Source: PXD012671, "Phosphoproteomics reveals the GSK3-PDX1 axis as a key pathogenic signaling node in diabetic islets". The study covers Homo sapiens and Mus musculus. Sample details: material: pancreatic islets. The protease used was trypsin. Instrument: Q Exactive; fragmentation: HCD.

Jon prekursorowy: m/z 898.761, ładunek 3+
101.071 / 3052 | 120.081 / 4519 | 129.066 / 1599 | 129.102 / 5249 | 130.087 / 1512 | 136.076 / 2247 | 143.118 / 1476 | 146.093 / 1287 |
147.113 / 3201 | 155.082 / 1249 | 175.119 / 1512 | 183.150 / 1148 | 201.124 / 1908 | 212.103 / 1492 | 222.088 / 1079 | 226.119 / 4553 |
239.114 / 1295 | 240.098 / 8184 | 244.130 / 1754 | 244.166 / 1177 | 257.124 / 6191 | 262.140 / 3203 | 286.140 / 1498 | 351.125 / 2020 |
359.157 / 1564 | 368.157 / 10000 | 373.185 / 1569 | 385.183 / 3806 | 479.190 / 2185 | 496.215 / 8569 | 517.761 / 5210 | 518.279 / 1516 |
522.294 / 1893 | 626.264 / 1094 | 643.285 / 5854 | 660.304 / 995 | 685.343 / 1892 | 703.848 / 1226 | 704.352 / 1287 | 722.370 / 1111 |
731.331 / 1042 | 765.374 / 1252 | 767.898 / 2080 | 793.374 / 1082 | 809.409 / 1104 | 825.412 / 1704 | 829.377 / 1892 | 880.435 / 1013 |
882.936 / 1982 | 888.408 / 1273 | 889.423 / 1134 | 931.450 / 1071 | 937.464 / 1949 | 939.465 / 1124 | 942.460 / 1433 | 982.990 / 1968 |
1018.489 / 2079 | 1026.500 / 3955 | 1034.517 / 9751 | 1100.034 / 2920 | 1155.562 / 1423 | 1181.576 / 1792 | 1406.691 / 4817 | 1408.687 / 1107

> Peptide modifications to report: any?
The answer is yes: cyclisation to pyroglutamate on the N-terminus.

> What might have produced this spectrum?
(pyro)-QQQQFSSLDDKPQFPGASAEFIDK
Probability: 0.99
Alternative assignments: -

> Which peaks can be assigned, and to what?
368.157 → b3
1034.517 → y10
496.215 → b4
240.098 → b2
257.124 → int QQ
643.285 → b5
129.102 → y1-H2O
517.761 → y10++
1406.691 → y13
226.119 → int PQ
120.081 → imm F
1026.500 → y19++
385.183 → int QQQ
262.140 → y2
147.113 → y1
101.071 → imm Q
1100.034 → y20++
479.190 → b4-NH3
767.898 → y14++
351.125 → b3-NH3
982.990 → y18++
937.464 → y9
201.124 → int SL
522.294 → y4
1181.576 → y11
244.130 → y2-H2O
825.412 → y15++
129.066 → int GA
373.185 → int PQF
359.157 → int DDK
130.087 → y1-NH3
212.103 → a2
1155.562 → y21-NH3++
704.352 → y13++ M+1
155.082 → int PG
703.848 → y13++
939.465 → y17++
722.370 → y6
809.409 → y7
626.264 → b5-NH3
222.088 → b2-H2O
880.435 → y8

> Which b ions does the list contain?
b2, b3, b4 and b5.

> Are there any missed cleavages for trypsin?
No, none.

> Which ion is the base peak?
Ion b3 is the peak at m/z 368.157: the first 3 residues (QQQ), charge 1+.

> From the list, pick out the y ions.
y1, y2, y4, y6, y7, y8, y9, y10, y11, y13, y14, y15, y17, y18, y19 and y20.